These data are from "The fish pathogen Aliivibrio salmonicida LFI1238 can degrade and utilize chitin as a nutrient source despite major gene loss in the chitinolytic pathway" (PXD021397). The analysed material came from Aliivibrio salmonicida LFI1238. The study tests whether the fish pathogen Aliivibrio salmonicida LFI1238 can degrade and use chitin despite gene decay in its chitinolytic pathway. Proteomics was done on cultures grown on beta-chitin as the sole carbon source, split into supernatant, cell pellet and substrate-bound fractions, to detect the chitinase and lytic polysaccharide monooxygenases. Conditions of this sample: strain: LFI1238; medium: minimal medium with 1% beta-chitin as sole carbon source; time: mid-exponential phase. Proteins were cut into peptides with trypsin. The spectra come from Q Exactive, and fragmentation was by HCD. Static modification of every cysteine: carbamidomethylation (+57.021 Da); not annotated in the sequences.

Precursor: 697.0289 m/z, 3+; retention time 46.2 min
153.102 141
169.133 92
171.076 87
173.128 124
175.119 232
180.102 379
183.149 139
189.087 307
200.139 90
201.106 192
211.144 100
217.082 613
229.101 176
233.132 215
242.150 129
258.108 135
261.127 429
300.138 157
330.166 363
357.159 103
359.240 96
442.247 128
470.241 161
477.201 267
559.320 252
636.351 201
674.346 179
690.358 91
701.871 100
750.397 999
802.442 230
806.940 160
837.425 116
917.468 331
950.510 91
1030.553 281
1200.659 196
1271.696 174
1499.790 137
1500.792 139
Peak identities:
175.119 y1 +R
359.240 y3 +LA
559.320 y5 +AE
674.346 y6 +D
802.442 y7 +K
917.468 y8 +D
1030.553 y9 +I
1200.659 y11 +GL
1271.696 y12 +A
636.351 y12 2+
701.871 y13 2+ +M
1499.790 y14 +P
750.397 y14 2+
806.940 y15 2+ +I
217.082 b2 +SE
330.166 b3 +L
477.201 b4 +M(ox)
189.087 a2
183.149 internal IP-CO
201.106 internal PM-CO
211.144 internal IP
229.101 internal PM
233.132 internal LM(ox)-CO
242.150 internal AGL
261.127 internal LM(ox)
300.138 internal PMA
357.159 internal PMAG
470.241 internal PMAGL
1500.792 y14 isotope
ID: SELM(ox)IPMAGLIDKDAELAR
Estimated probability: 0.99
Competing matches: none in contention
PTMs: oxidation on M4
Calculated monoisotopic mass: 2088.0595 Da
Mass error: +2.6 ppm
Bonds covered: 14 of 18
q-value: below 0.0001
Protein match: Valine--tRNA ligase (valS, B6EMT0)
Residues: 875-893
Taxon: Aliivibrio salmonicida